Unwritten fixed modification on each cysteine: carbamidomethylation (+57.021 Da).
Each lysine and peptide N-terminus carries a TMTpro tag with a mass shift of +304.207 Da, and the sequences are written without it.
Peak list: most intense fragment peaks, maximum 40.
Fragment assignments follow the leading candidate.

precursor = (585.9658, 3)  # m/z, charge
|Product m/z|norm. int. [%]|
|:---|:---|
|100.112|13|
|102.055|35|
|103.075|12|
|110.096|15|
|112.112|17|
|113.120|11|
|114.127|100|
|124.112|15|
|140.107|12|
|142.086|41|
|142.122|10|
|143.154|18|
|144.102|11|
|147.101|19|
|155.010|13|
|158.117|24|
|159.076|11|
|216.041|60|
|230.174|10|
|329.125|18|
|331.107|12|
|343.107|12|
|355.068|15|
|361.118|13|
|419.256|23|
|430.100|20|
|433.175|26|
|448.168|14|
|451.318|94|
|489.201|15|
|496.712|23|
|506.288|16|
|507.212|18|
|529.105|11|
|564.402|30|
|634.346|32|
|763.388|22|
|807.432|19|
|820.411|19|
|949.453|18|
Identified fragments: no ion series assigned
Suggested sequence: none found
Precursor neutral mass: 1754.876 Da

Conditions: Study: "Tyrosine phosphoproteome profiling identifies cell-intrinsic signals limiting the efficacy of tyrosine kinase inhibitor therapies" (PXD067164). Species of origin: Homo sapiens. Sample details: material: cultured cancer cells; medium: RPMI-1640 with 10% FBS; extract: phosphotyrosine peptide immunoprecipitation then Fe-NTA enrichment. The protease here was trypsin. MS2 spectra: HCD, acquired on Orbitrap Exploris 480.